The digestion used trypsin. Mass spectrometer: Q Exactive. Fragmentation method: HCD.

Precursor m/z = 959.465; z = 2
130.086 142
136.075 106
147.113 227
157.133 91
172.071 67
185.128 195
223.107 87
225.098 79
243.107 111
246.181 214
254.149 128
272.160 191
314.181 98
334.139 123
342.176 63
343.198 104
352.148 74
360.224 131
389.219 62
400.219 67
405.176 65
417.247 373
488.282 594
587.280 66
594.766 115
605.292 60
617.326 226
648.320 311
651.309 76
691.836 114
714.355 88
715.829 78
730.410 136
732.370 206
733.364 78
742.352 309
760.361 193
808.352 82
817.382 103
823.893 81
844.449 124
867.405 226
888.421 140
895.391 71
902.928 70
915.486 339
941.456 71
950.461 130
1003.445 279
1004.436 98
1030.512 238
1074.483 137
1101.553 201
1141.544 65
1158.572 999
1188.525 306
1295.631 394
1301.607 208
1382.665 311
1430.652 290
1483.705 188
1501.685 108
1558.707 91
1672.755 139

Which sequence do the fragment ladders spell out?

The neutral mass is 1916.915 Da for the 2+ precursor at m/z 959.465.

y series from the C-terminal end, starting value H2O + H+ (19.018):
y1 147.113: +128.095 = K
y2 246.181: +99.068 = V
y3 360.224: +114.043 = N
y4 417.247: +57.023 = G
y5 488.282: +71.035 = A
y6 617.326: +129.044 = E
y7 730.410: +113.084 = L/I
y8 844.449: +114.039 = N
y9 915.486: +71.037 = A
y10 1030.512: +115.026 = D
y11 1101.553: +71.041 = A
y12 1158.572: +57.019 = G
y13 1295.631: +137.059 = H
y14 1382.665: +87.034 = S
y15 1483.705: +101.040 = T
The last y ion falls 434.22 short of MH+, which corresponds to unidentified residues

The b-ion series, read from the N-terminus, with a start of 1.007 (one proton):
b2 185.128: +184.121 = a gap (could be A + L/I, in either order)
b3 272.160: +87.032 = S
b ion 760.361: +488.201 = unidentified residues
b ion 817.382: +57.021 = G
b ion 888.421: +71.039 = A
b ion 1003.445: +115.024 = D
b ion 1074.483: +71.038 = A
b ion 1188.525: +114.042 = N
b ion 1301.607: +113.082 = L/I
b ion 1430.652: +129.045 = E
b ion 1501.685: +71.033 = A
b ion 1558.707: +57.022 = G
b ion 1672.755: +114.048 = N
From the final b ion to the whole peptide (MH+ minus water): 227.16 = a gap (could be A + R, or K + V, in either order)

Given the precursor mass, the b ion at 272.160 and the y ion at 1483.705 break bonds that are 163.07 apart: Y

Combined: (184.121 Da)SYTSHGADANLEAGNVK. These steps give only the mass of each gap. L = Leu or Ile.

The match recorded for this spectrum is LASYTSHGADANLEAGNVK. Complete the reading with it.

184.121 = LA (calculated 184.121)
The peptide's calculated mass is 1916.923 Da.

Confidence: secure
Peak assignments:
m/z 130.09: y1-17
m/z 136.08: imm(Y)
m/z 147.11: y1
m/z 157.13: a2
m/z 172.07: int(GN)
m/z 185.13: b2
m/z 225.10: int(SH)
m/z 243.11: int(AGN)
m/z 246.18: y2
m/z 254.15: b3-18
m/z 272.16: b3
m/z 334.14: int(SYT-18)
m/z 342.18: int(AGNV)
m/z 343.20: y3-17
m/z 352.15: int(SYT)
m/z 360.22: y3
m/z 400.22: y4-17
m/z 417.25: y4
m/z 488.28: y5
m/z 594.77: b12(2+)
m/z 605.29: b6-18
m/z 617.33: y6
m/z 648.32: y13(2+)
m/z 651.31: b13(2+)
m/z 691.84: y14(2+)
m/z 715.83: b14(2+)
m/z 730.41: y7
m/z 732.37: a7
m/z 742.35: y15(2+)
m/z 760.36: b7
m/z 817.38: b8
m/z 823.89: y16(2+)
m/z 844.45: y8
m/z 867.41: y17(2+)
m/z 888.42: b9
m/z 902.93: y18(2+)
m/z 915.49: y9
m/z 950.46: precursor-18(2+)
m/z 1003.45: b10
m/z 1030.51: y10
m/z 1074.48: b11
m/z 1101.55: y11
m/z 1141.54: y12-17
m/z 1158.57: y12
m/z 1188.53: b12
m/z 1295.63: y13
m/z 1301.61: b13
m/z 1382.67: y14
m/z 1430.65: b14
m/z 1483.71: y15
m/z 1501.69: b15
m/z 1558.71: b16
m/z 1672.76: b17